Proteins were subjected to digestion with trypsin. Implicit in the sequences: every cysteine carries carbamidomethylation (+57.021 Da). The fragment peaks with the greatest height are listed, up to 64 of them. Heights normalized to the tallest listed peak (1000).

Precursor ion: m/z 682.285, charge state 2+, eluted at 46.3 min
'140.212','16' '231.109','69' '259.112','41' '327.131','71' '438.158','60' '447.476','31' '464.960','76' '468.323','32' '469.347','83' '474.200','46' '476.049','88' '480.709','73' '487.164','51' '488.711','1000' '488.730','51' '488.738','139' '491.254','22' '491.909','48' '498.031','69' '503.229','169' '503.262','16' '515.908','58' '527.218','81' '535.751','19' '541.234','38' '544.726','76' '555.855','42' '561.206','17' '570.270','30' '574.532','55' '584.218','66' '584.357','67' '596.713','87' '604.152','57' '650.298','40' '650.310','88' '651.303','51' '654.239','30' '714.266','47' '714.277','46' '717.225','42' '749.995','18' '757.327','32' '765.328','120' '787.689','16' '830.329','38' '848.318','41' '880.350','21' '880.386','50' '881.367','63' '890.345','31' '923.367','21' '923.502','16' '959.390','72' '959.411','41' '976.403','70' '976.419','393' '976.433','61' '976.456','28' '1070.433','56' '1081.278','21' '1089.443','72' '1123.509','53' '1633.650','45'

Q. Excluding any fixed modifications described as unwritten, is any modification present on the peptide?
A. Modified: yes (cyclisation to pyroglutamate on the N-terminus and phosphorylation on Y8).

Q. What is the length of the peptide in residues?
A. 10 residues long.

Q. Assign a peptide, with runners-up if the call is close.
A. [-17.0265]-QFEPNDFY[+79.9663]LK
Probability correct: 99%
Competing matches: none close

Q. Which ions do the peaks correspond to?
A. y3+ = 503.229, y4+ = 650.298, y5+ = 765.328, y7+ = 976.419, y7++ = 488.711, b2+ = 259.112, b6+ = 714.277, y7-NH3+ = 959.390, y8-NH3++ = 544.726, a2+ = 231.109, internal PND = 327.131, internal PNDF = 474.200

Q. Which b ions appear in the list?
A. b2 and b6.

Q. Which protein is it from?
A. Activity-dependent neuroprotector homeobox protein (ADNP, Q9H2P0), residues 40 to 49.